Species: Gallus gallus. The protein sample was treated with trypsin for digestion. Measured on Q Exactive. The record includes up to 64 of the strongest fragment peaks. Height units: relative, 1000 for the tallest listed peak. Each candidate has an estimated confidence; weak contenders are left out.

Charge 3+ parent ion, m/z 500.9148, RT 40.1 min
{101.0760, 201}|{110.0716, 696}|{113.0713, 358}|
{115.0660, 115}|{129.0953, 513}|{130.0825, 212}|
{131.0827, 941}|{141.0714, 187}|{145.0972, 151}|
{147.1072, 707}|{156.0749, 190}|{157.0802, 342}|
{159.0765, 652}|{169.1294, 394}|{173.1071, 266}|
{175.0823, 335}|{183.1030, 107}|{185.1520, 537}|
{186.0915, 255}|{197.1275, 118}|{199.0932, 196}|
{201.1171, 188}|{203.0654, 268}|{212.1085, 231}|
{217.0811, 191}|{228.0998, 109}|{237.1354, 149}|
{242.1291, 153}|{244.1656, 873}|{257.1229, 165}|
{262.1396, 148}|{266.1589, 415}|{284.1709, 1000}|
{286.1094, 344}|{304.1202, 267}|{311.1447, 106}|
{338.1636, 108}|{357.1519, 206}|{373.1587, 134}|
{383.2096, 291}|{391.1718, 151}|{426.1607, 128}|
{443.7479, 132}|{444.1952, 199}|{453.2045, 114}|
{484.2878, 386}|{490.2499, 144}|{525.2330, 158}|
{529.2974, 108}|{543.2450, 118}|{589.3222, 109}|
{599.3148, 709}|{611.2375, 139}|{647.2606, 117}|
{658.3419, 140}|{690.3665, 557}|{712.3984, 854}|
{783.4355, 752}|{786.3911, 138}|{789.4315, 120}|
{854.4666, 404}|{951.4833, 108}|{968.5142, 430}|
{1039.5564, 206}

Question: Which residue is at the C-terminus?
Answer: Lysine, i.e. K.

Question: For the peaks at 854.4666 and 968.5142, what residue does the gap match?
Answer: The distance between the peaks is 114.0476, which fits the residue mass of asparagine (N), 114.0429.

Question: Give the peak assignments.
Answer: 284.1709 y2 +HK, 484.2878 y4 +TV, 599.3148 y5 +D, 712.3984 y6 +L, 783.4355 y7 +A, 854.4666 y8 +A, 968.5142 y9 +N, 1039.5564 y10 +A, 159.0765 b2 +AS, 647.2606 b7, 266.1589 y2-H2O, 951.4833 y9-NH3, 228.0998 b3-H2O, 131.0827 a2, 257.1229 int. ANA, 110.0716 immonium H

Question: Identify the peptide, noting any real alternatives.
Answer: ASSDTANAALDTVHK
P(correct): 0.99